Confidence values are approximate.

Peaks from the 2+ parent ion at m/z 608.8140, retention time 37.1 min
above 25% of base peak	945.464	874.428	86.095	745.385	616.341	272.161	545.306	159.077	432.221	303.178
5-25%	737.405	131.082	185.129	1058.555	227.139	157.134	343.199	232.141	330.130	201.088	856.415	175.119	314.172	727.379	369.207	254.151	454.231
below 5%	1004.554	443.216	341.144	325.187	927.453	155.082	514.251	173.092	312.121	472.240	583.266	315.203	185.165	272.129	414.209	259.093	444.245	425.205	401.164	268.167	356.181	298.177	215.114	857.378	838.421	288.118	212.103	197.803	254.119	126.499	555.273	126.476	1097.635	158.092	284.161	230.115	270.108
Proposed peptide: SALAEEALEAGR, very high
PTMs: none
Monoisotopic mass: 1215.6095 Da
Bonds covered: 10 of 11
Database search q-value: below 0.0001
Protein match: Clustered mitochondria protein homolog (CLU1, A0A8S8ZTN5)
Location: 893-904
Protein's organism: Sordaria macrospora
Ions assigned:
ion	m/z
immonium L/I	86.095
a2	131.082
internal AL-CO	157.134
y1-NH3	158.092
b2	159.077
internal AE-CO	173.092
y1	175.119
internal AL	185.129
internal AE	201.088
y2-NH3	215.114
y2	232.141
b3-H2O	254.151
internal EE	259.093
b3	272.161
y3	303.178
internal AEE-H2O	312.121
internal LAE	314.172
a4	315.203
b4-H2O	325.187
internal AEE	330.130
b4	343.199
internal AEEA	401.164
y4-H2O	414.209
y4	432.221
internal LAEE	443.216
a5	444.245
b5-H2O	454.231
b5	472.240
y5	545.306
y6	616.341
y7-H2O	727.379
y7	745.385
y8-H2O	856.415
y8	874.428
y9-H2O	927.453
y9	945.464
y10	1058.555

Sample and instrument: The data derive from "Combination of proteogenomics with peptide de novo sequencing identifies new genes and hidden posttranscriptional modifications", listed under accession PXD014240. The origin of the sample is Sordaria macrospora. Sample conditions: strain: R19027 (wild type); genotype: wild type; genome: PRJNA391581; material: mycelium; time: 7 days; medium: BMM liquid medium; method: trypsin digestion, pH 8. Digestion protease: trypsin.